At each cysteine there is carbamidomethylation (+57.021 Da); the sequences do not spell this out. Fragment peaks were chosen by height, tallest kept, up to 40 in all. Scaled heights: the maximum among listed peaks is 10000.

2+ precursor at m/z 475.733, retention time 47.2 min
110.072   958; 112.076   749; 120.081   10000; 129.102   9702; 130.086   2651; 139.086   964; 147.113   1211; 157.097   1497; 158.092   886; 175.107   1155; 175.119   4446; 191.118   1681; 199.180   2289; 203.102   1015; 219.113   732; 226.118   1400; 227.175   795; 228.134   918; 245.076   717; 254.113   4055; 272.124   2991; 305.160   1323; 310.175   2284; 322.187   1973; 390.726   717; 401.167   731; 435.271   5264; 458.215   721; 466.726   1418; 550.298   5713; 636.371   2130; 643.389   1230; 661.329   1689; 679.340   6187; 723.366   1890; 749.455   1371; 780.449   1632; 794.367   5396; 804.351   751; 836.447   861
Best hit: [Formyl]-KDEDLFR
Reliability: 90%
Modifications: formylation on the N-terminus; Elemental formula: C41H63N11O15; Theoretical neutral mass: 949.4505 Da; From protein: Barrier-to-autointegration factor (BANF1, O75531); Position in protein: 54-60; Organism: Homo sapiens; Observed mass: 949.451 Da; Order not shown by the fragments: none
What each peak is:
| m/z | ion |
|---|---|
| 120.081 | immonium F |
| 129.102 | a1 |
| 157.097 | b1 |
| 158.092 | y1-NH3 |
| 175.119 | y1 |
| 245.076 | internal DE |
| 254.113 | b2-H2O |
| 272.124 | b2 |
| 305.160 | y2-NH3 |
| 322.187 | y2 |
| 401.167 | b3 |
| 435.271 | y3 |
| 466.726 | parent-H2O²⁺ |
| 550.298 | y4 |
| 661.329 | y5-H2O |
| 679.340 | y5 |
| 794.367 | y6 |

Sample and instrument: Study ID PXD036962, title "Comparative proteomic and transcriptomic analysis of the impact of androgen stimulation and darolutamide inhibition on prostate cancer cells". Sample organism: Homo sapiens. Sample details: strain: VCaP; material: prostate cancer cell line. The sample was digested using trypsin. How were the spectra acquired? On Q Exactive Plus, using HCD.